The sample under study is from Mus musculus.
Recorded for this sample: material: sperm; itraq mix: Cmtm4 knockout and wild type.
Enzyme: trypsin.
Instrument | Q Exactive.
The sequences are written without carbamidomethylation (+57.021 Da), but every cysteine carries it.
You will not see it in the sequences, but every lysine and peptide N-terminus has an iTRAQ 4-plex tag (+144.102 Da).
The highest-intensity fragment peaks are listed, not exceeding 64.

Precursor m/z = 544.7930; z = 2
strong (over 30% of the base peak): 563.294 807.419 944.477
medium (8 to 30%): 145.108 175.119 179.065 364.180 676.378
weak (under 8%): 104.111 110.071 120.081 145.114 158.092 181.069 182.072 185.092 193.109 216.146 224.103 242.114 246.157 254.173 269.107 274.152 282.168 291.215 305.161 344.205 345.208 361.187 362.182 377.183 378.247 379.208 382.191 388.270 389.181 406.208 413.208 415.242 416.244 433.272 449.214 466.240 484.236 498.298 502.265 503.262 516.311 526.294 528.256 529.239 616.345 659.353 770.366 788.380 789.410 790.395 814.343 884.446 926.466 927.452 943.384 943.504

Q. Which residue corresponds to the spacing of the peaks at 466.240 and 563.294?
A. With a residue mass of 97.053, proline (P) matches the gap of 97.054.

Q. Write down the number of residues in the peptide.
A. 8 residues in total.

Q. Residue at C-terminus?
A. The residue is arginine (R).

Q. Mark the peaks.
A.
y1+ +R 175.119
y3+ +GF 379.208
y4+ +S 466.240
y5+ +P 563.294
y6+ +L 676.378
y7+ +M 807.419
b1+ +H 282.168
b2+ +M 413.208
b3+ +L 526.294
y1-NH3+ 158.092
y2-NH3+ 305.161
y3-NH3+ 362.182
y4-NH3+ 449.214
y6-NH3+ 659.353
y7-H2O+ 789.410
y7-NH3+ 790.395
a1+ 254.173
a3+ 498.298
internal PS 185.092
internal PSG-H2O 224.103
internal PSG 242.114
internal PSGF 389.181
Imm-H 110.071
Imm-F 120.081
cleaved tag 145.108

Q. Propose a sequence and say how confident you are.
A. HMLPSGFR
Confidence: confident, 99%